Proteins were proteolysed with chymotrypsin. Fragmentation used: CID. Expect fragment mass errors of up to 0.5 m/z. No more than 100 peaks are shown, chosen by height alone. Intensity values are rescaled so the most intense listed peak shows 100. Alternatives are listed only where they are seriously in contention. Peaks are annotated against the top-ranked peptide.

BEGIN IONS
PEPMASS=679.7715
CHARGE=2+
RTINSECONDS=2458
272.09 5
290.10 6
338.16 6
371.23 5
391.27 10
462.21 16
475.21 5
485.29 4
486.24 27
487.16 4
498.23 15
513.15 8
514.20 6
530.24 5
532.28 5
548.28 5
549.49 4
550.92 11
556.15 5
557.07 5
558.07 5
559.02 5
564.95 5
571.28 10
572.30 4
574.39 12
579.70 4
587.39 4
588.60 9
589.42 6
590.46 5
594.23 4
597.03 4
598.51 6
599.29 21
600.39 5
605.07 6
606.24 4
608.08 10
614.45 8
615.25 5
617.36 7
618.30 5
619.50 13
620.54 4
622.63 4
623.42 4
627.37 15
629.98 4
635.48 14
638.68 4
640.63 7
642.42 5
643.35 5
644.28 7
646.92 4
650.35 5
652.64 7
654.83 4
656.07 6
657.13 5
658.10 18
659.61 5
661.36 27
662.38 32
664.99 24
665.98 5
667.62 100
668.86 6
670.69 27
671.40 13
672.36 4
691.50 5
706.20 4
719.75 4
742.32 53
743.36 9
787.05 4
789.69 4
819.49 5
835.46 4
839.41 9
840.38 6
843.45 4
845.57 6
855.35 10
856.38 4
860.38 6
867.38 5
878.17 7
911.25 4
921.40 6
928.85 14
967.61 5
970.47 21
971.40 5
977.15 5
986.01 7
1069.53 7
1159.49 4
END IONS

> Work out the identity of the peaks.
272.09: b2-H2O
290.10: b2
338.16: y2
371.23: b3-H2O
486.24: b4-H2O
487.16: b4-H2O+i
498.23: y3
599.29: b5-H2O
600.39: b5-H2O+i
617.36: b5
627.37: y4
670.69: precursor-H2O^2
742.32: y5
743.36: y5+i
855.35: y6
856.38: y6+i
970.47: y7
971.40: y7+i
1069.53: y8
1159.49: b9-H2O

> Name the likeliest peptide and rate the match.
EC[+57.0215]VDIDEC[+57.0215]RY, confident

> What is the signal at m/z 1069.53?
The identity of the m/z 1069.53 peak is y8: the last 8 residues (VDIDECRY), charge 1+.

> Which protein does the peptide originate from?
EGF-containing fibulin-like extracellular matrix protein 2 (EFEMP2, O95967), residues 161 to 170.

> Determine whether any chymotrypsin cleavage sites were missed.
None were missed.